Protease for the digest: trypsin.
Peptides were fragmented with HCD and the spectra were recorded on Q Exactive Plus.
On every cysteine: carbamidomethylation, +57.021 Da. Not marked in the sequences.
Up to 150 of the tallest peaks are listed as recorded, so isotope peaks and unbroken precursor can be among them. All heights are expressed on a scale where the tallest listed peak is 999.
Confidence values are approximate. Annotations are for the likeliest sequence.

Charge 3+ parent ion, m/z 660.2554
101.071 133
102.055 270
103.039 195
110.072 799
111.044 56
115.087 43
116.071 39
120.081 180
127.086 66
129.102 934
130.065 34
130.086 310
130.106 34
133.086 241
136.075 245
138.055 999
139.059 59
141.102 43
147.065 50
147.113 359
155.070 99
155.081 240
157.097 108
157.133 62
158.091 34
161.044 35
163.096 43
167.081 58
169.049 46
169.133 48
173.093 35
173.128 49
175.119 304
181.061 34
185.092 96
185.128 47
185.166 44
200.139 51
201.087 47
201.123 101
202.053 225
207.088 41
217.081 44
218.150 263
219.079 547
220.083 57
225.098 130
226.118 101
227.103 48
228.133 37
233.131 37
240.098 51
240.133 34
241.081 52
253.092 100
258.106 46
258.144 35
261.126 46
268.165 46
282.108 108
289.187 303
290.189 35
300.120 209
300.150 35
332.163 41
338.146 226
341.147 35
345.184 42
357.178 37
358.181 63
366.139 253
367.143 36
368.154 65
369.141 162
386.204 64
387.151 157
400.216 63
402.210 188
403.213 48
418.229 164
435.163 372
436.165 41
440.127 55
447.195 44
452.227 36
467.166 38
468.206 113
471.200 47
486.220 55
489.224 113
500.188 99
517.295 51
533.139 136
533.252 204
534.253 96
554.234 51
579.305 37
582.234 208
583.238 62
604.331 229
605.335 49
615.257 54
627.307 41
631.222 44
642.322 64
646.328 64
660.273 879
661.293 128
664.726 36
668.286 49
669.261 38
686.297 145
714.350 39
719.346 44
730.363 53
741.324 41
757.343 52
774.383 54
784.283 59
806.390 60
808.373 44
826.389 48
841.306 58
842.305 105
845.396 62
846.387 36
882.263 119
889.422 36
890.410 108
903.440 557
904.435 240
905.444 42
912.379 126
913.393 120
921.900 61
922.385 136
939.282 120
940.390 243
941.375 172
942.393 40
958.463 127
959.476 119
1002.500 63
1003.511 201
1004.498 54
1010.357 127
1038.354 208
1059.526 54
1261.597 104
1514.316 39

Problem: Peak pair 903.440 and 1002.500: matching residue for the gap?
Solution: Spacing 99.060 -> valine (V), residue mass 99.068.

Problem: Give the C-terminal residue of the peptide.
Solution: Lysine, symbol K.

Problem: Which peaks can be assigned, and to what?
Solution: 102.055 [imm(E)], 110.072 [imm(H)], 120.081 [imm(F)], 129.102 [y1-H2O], 130.086 [y1-NH3], 130.106 [y1-H2O iso1], 147.113 [y1], 200.139 [y2-H2O], 201.123 [y2-NH3], 218.150 [y2], 282.108 [internal PSD-H2O], 289.187 [y3], 290.189 [y3 iso1], 300.120 [internal PSD], 387.151 [internal PSDS], 400.216 [y4-H2O], 418.229 [y4], 452.227 [y9²⁺], 486.220 [internal PSDSV], 517.295 [y5], 604.331 [y6], 605.335 [y6 iso1], 615.257 [internal PSDSVE], 719.346 [y7], 806.390 [y8], 903.440 [y9], 1002.500 [y10], 1059.526 [y11]

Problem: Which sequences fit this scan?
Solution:
- ADHS[Phospho]FS[Phospho]DGVPSDSVEAAK (near certain)

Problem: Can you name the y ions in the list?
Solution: y1, y2, y3, y4, y5, y6, y7, y8, y9, y10 and y11.

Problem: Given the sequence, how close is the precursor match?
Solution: The calculated m/z is 660.2538, so the error is +2.5 ppm.

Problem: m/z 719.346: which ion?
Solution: Ion y7 is the peak at m/z 719.346: the last 7 residues (DSVEAAK), charge 1+.

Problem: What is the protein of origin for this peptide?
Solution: Nucleosome assembly protein 1-like 4 (NAP1L4, Q99733), residues 2 to 19.